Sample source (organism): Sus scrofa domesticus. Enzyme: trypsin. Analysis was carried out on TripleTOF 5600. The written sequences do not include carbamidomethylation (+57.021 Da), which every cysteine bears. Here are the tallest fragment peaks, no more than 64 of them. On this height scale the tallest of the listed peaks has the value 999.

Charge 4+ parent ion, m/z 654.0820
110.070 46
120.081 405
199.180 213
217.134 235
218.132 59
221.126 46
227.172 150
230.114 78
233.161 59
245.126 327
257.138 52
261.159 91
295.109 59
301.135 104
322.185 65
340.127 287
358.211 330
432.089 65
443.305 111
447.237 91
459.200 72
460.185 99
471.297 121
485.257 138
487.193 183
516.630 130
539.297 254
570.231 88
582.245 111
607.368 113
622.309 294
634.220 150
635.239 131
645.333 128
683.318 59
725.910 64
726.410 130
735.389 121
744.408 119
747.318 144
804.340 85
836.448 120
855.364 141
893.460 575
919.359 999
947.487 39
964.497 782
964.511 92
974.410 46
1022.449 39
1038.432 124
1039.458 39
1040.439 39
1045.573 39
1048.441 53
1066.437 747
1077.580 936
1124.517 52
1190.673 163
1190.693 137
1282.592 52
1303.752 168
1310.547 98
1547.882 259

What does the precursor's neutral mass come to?
Neutral mass: 2612.299 Da; formula: (m/z − 1.00728) × 4.

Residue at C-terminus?
Arginine, written R.

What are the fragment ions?
322.185 (y2) | 485.257 (y3) | 622.309 (y4) | 735.389 (y5) | 836.448 (y6) | 893.460 (y7) | 447.237 (y7 2+) | 964.497 (y8) | 1077.580 (y9) | 539.297 (y9 2+) | 1190.673 (y10) | 1303.752 (y11) | 725.910 (y12 2+) | 1547.882 (y13) | 516.630 (y13 3+) | 340.127 (b3) | 487.193 (b4) | 634.220 (b5) | 747.318 (b6) | 804.340 (b7) | 919.359 (b8) | 460.185 (b8 2+) | 1066.437 (b9) | 582.245 (b10 2+) | 1310.547 (b11) | 947.487 (y8-NH3) | 570.231 (b5-CH4SO) | 683.318 (b6-CH4SO) | 855.364 (b8-CH4SO) | 459.200 (a4) | 1038.432 (a9) | 230.114 (int AGT) | 261.159 (int FL) | 295.109 (int FM(ox)) | 358.211 (int PFL) | 471.297 (int PFLI) | 110.070 (immonium H) | 120.081 (immonium F)

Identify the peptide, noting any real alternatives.
DSHFM(ox)LGDFPFLILAGTIHYFR
Confidence: confident